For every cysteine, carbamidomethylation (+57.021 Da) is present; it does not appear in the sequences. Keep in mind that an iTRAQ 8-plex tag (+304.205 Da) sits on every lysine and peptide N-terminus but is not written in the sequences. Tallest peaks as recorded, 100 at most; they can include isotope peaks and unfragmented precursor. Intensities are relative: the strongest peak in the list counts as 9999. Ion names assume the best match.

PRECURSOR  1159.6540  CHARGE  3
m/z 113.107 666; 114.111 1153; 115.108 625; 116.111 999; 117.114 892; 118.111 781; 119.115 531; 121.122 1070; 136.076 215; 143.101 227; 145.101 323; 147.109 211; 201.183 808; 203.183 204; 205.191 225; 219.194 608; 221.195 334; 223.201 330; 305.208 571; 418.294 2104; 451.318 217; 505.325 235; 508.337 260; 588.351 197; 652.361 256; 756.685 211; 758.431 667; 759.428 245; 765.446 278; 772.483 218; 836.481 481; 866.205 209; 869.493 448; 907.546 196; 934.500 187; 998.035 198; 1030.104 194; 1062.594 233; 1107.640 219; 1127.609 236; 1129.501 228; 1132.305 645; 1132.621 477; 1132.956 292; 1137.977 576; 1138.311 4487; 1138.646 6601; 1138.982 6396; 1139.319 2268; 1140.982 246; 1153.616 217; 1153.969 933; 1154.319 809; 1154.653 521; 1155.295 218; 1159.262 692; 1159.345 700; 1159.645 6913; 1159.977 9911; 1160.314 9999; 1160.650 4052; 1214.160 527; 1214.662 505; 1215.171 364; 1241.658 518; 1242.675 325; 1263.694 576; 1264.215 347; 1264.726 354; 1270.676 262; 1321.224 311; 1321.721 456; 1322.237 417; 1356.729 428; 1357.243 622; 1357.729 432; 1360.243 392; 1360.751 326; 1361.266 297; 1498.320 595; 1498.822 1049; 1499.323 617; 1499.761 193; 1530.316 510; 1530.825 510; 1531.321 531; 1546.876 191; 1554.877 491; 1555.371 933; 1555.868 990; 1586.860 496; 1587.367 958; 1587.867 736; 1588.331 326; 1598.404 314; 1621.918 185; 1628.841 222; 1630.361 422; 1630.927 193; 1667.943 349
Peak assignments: 113.107 is tag reporter | 114.111 is tag reporter | 115.108 is tag reporter | 116.111 is tag reporter | 117.114 is tag reporter | 118.111 is tag reporter | 119.115 is tag reporter | 121.122 is tag reporter | 136.076 is imm Y | 418.294 is b1 | 451.318 is y1 | 505.325 is b2 | 508.337 is y2 | 758.431 is y4 | 759.428 is y4 iso1 | 869.493 is y14²⁺ | 998.035 is y16²⁺ | 1107.640 is b8 | 1153.969 is prec-NH3³⁺ | 1159.645 is prec³⁺ | 1159.977 is prec³⁺ iso1 | 1160.314 is prec³⁺ iso2 | 1160.650 is prec³⁺ iso3 | 1214.160 is y20²⁺ | 1214.662 is y20²⁺ iso1 | 1215.171 is y20²⁺ iso2 | 1241.658 is y9 | 1263.694 is y21²⁺ | 1270.676 is b9 | 1360.243 is b23²⁺ | 1360.751 is b23²⁺ iso1 | 1530.316 is y26²⁺ | 1530.825 is y26²⁺ iso1 | 1531.321 is y26²⁺ iso2
Peptide call: ISM[Dioxidation]LAVVGYLVQEAGVRLPGTIDYSGK [weak]
Neutral mass: 3475.940 Da

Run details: Source species: Phaeodactylum tricornutum. Experimental condition: material: cells. Proteins were cut into peptides with trypsin. Note that the instrument was LTQ Orbitrap Velos.